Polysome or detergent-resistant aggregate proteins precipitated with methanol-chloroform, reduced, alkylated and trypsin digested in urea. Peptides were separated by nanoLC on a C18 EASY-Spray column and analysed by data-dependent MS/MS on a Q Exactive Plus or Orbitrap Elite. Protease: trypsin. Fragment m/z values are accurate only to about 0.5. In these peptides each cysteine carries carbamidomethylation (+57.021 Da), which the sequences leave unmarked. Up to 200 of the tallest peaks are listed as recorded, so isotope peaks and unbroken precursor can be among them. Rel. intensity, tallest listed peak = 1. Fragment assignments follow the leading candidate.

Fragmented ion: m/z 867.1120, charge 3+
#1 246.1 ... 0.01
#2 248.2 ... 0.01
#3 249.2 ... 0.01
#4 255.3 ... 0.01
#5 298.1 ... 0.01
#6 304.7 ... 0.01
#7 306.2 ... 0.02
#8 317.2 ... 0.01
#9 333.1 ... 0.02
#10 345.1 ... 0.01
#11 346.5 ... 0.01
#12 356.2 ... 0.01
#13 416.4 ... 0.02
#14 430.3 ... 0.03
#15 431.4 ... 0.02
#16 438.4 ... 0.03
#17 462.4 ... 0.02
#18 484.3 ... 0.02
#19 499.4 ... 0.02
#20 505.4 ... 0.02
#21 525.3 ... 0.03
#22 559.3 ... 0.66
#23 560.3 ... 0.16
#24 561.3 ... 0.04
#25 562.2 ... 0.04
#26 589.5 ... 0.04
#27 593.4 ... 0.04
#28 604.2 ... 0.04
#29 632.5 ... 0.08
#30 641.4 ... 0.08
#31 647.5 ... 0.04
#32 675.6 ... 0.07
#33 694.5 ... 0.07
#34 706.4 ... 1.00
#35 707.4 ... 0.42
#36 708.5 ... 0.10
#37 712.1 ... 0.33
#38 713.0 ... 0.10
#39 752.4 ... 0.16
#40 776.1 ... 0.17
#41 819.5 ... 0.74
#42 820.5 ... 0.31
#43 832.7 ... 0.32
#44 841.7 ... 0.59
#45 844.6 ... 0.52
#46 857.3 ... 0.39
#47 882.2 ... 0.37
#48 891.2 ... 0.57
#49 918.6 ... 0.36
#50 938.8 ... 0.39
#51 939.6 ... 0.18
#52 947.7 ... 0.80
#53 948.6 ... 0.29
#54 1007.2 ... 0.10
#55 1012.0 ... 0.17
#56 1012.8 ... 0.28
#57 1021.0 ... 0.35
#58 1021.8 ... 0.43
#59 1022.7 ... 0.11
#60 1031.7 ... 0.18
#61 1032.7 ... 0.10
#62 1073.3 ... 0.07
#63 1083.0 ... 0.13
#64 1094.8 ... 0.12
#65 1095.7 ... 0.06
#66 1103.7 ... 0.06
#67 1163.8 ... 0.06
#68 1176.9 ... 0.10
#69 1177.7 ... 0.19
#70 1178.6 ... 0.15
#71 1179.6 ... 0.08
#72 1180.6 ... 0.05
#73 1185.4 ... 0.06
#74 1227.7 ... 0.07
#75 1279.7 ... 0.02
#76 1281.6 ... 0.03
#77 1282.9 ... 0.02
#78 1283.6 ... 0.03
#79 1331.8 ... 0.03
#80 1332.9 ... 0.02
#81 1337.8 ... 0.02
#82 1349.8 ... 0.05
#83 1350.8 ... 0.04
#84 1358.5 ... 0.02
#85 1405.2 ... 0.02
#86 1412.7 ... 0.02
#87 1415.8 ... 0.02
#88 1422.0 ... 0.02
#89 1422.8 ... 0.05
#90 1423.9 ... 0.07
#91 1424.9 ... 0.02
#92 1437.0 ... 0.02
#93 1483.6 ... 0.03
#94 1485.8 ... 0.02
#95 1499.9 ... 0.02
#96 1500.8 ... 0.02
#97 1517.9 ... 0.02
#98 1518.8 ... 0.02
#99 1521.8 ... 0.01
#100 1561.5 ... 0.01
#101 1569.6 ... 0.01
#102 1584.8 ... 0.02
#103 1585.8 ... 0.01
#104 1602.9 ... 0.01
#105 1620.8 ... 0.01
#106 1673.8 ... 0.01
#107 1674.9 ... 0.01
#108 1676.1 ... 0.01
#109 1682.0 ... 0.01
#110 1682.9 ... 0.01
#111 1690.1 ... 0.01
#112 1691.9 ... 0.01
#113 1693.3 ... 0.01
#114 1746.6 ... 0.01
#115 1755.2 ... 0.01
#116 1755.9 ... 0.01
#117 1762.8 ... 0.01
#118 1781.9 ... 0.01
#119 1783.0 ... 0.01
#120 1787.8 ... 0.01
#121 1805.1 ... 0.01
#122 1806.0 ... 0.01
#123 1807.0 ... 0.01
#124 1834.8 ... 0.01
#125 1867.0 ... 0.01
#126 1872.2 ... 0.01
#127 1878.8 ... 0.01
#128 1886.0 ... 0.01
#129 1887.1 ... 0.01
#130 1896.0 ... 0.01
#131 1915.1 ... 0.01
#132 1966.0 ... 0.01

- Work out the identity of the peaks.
  y3: 333.1
y5: 559.3
y6: 706.4
y7: 819.5
y8: 918.6
y9: 1031.7
y12: 1422.8
y12++: 712.1
b11: 1177.7
b11++: 589.5
b15++: 841.7
b16++: 891.2
b17++: 947.7
b18++: 1021.0
b13-H2O++: 694.5
b14-H2O++: 776.1
b15-H2O++: 832.7
b16-H2O++: 882.2
b17-H2O++: 938.8
b18-H2O++: 1012.0
y5 isotope: 560.3
y6 isotope: 707.4
y7 isotope: 820.5
y9 isotope: 1032.7
b11 isotope: 1178.6

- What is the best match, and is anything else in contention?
  * NKLQSYVDAGTPMYLVIFPEGTR	near certain

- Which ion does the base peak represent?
  The identity of the m/z 706.4 peak is y6: the last 6 residues (FPEGTR), charge 1+.

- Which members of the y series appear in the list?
  y3, y5, y6, y7, y8, y9 and y12.

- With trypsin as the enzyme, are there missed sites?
  1; cleavage was missed after K2.

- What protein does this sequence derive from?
  1-acyl-sn-glycerol-3-phosphate acyltransferase epsilon (AGPAT5, Q9NUQ2, Homo sapiens), residues 154 to 176.